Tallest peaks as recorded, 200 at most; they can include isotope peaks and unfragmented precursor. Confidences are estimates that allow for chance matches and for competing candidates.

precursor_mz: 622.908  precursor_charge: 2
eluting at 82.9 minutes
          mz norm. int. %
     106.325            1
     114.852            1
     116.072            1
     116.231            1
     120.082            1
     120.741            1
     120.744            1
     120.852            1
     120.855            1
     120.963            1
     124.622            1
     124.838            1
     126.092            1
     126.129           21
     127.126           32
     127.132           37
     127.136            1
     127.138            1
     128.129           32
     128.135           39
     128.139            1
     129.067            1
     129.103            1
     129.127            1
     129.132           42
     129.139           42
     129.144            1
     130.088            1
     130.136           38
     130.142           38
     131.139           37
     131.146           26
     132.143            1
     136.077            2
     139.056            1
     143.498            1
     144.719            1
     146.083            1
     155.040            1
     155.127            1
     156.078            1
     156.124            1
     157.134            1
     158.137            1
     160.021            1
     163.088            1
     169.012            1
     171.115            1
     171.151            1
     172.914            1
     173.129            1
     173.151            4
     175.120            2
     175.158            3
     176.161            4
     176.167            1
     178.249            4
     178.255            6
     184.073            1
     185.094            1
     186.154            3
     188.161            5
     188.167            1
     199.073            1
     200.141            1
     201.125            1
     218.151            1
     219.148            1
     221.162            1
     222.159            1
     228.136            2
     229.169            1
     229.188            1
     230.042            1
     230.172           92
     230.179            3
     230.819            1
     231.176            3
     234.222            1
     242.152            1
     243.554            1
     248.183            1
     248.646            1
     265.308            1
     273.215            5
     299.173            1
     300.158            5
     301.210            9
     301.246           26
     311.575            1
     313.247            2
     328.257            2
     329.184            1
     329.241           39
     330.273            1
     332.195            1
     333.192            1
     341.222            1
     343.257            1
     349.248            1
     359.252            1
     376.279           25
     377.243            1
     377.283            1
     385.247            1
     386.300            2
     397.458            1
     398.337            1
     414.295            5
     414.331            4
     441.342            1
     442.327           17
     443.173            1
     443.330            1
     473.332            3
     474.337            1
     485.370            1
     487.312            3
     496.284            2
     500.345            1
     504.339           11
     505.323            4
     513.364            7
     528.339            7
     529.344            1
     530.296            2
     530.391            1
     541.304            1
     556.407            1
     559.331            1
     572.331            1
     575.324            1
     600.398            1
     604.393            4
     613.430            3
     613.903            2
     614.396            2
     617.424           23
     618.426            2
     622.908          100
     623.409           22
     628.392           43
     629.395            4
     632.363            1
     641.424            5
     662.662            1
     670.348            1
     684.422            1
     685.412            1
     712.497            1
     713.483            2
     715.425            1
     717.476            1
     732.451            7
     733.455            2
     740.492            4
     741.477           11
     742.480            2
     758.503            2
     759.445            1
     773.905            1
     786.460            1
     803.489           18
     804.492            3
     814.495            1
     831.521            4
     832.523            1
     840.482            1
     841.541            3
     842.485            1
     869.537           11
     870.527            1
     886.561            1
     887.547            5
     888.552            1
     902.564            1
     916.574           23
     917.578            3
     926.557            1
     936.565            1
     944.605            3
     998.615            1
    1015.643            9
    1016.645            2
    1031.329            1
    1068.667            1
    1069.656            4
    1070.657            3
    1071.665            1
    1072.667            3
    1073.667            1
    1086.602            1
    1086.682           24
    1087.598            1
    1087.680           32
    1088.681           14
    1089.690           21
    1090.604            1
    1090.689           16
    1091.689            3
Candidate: [+229.1629]-VIADLQK[+229.1629]
Assignment confidence: secure, 99%
Monoisotopic mass: 1243.7906 Da
Backbone bonds with an ion: 6 of 6
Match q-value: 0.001
Protein match: Diguanylate cyclase/phosphodiesterase with PAS/PAC sensor(S) (Dhaf_4544, B8FWP7)
Residues: 469-475
Protein's organism: Desulfitobacterium hafniense
Observed mass: 1243.801 Da
Order not shown by the fragments: none
Explained peaks: 126.129: reporter ion; 127.126: reporter ion; 127.132: reporter ion; 127.136: reporter ion; 127.138: reporter ion; 128.129: reporter ion; 128.135: reporter ion; 128.139: reporter ion; 129.127: reporter ion; 129.132: reporter ion; 129.139: reporter ion; 129.144: reporter ion; 130.136: reporter ion; 130.142: reporter ion; 131.139: reporter ion; 131.146: reporter ion; 132.143: reporter ion isotope; 230.172: tag ion; 231.176: tag ion isotope; 242.152: internal LQ; 300.158: internal IAD; 301.246: a1; 329.241: b1; 359.252: y1-NH3; 376.279: y1; 377.283: y1 isotope; 414.331: a2; 442.327: b2; 443.330: b2 isotope; 485.370: a3; 487.312: y2-NH3; 504.339: y2; 513.364: b3; 600.398: y3-NH3; 613.903: p-H2O++; 614.396: p-NH3++; 617.424: y3; 618.426: y3 isotope; 622.908: p++; 623.409: p++ isotope; 628.392: b4; 629.395: b4 isotope; 713.483: a5; 715.425: y4-NH3; 732.451: y4; 733.455: y4 isotope; 741.477: b5; 742.480: b5 isotope; 786.460: y5-NH3; 803.489: y5; 804.492: y5 isotope; 841.541: a6; 869.537: b6; 916.574: y6; 917.578: y6 isotope

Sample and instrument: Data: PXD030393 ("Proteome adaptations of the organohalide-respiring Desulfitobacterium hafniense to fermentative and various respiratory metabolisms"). The sample derives from Desulfitobacterium hafniense DCB-2. Sample conditions: strain: DCB-2; material: cells; extract: OFF-Gel peptide fraction; fraction: 06. The digesting enzyme was trypsin. Measured on Orbitrap Fusion Lumos (HCD).